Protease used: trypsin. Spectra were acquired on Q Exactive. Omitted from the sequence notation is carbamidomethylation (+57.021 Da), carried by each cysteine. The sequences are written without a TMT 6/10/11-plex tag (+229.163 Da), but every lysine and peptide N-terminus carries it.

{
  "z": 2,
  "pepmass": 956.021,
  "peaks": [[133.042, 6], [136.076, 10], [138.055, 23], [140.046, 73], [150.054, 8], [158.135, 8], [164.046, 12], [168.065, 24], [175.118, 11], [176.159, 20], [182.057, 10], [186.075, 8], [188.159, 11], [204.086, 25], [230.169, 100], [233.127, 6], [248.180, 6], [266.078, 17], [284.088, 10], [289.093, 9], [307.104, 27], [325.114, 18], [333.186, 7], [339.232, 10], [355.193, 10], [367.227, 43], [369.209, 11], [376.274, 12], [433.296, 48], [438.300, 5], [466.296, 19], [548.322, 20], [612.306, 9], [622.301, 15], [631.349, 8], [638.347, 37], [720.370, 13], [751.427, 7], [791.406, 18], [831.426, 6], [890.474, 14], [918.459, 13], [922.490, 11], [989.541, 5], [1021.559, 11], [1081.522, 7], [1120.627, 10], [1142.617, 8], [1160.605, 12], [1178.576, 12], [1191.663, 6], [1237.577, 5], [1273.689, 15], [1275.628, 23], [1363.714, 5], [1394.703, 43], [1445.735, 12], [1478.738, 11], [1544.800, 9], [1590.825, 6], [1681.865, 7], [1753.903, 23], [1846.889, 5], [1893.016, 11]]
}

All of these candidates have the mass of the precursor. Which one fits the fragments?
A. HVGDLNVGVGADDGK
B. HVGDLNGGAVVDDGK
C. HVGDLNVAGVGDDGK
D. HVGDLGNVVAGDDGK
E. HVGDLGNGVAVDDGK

D; HVGDLGNVVAGDDGK.

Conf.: firm
Explained peaks:
- whole tag, 230.169
- a1, 339.232
- b1, 367.227
- y1, 376.274
- y2, 433.296
- a2, 438.300
- b2, 466.296
- y3, 548.322
- b4, 638.347
- y5, 720.370
- b5, 751.427
- y6, 791.406
- y7, 890.474
- b7, 922.490
- y8, 989.541
- b8, 1021.559
- b9, 1120.627
- y10, 1160.605
- b10, 1191.663
- y11, 1273.689
- b12, 1363.714
- y13, 1445.735
- b13, 1478.738
- y14, 1544.800